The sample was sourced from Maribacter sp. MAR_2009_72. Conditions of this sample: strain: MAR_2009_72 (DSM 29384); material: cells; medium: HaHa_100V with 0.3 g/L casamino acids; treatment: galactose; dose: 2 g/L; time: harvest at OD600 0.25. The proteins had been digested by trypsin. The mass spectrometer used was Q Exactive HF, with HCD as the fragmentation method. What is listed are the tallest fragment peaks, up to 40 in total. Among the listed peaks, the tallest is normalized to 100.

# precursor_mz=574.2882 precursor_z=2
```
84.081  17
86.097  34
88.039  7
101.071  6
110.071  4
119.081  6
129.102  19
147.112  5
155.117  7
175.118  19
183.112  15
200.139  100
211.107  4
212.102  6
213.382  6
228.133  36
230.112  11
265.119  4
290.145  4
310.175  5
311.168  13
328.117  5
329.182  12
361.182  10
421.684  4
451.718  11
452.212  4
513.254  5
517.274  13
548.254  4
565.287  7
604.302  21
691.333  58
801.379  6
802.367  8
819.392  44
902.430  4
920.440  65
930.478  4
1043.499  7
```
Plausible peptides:
1) NLTQSSGVADR	confident
Elemental formula: C45H78N16O19 | Share of listed intensity explained: 81% | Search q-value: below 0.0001 | Precursor neutral mass: 1146.562 Da | Order not fixed by the main ion series: N1-L2, G7-V8
Peaks accounted for:
```
84.081  17 <none>
86.097  34 <imm(L/I)>
88.039  7 <imm(D)>
101.071  6 <imm(Q)>
110.071  4 <none>
119.081  6 <none>
129.102  19 <none>
147.112  5 <none>
155.117  7 <none>
175.118  19 <y1>
183.112  15 <none>
200.139  100 <a2>
211.107  4 <b2-17>
212.102  6 <int TQ-18>
213.382  6 <none>
228.133  36 <b2>
230.112  11 <int TQ>
265.119  4 <none>
290.145  4 <y2>
310.175  5 <none>
311.168  13 <b3-18>
328.117  5 <none>
329.182  12 <b3>
361.182  10 <y3>
421.684  4 <none>
451.718  11 <y9-18^2>
452.212  4 <y9-17^2>
513.254  5 <none>
517.274  13 <y5>
548.254  4 <none>
565.287  7 <parent-18^2>
604.302  21 <y6>
691.333  58 <y7>
801.379  6 <y8-18>
802.367  8 <y8-17>
819.392  44 <y8>
902.430  4 <y9-18>
920.440  65 <y9>
930.478  4 <none>
1043.499  7 <none>
```